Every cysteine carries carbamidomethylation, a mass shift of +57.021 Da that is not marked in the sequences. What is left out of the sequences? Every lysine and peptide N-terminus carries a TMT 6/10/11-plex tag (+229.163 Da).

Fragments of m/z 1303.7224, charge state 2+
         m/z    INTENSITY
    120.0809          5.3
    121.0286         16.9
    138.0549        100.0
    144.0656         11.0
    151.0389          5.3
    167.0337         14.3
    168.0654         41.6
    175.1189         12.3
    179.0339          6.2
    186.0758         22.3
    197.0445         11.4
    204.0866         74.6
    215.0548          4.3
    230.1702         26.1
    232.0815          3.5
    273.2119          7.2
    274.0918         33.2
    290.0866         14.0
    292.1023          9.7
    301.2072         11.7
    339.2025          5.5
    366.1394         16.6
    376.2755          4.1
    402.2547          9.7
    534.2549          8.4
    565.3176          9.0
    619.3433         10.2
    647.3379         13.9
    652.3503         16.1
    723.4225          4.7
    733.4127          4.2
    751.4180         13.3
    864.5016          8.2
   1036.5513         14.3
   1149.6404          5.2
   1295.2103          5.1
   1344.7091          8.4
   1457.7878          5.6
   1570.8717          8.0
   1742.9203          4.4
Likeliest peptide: ATYSVLGDILGSAMQNLQNLLR
Estimated confidence: good
Modified residues: only the fixed ones
Calculated monoisotopic mass: 2605.4101 Da
Mass error: +7.7 ppm
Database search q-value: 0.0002
Protein match: Pregnancy zone protein (LOC506828, F1MJK3)
Residues: 961-982
Organism: Bos taurus
Stretches of unproven order: G7-D8, G11-L21
Ion assignments: {"intact tag": 230.1702, "b4": 652.3503, "b8": 1036.5513, "b5": 751.4180, "y1": 175.1189, "b1": 301.2072, "b2": 402.2547, "b3": 565.3176, "y12": 1344.7091, "b6": 864.5016, "y14": 1570.8717, "a1": 273.2119, "y13": 1457.7878, "b9": 1149.6404, "a5": 723.4225, "y16": 1742.9203, "b5-H2O": 733.4127}

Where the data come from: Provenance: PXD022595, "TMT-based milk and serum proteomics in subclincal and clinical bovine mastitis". Species: Bos taurus. The sample: material: serum. Proteolysis was carried out with trypsin. MS/MS acquired on Q Exactive.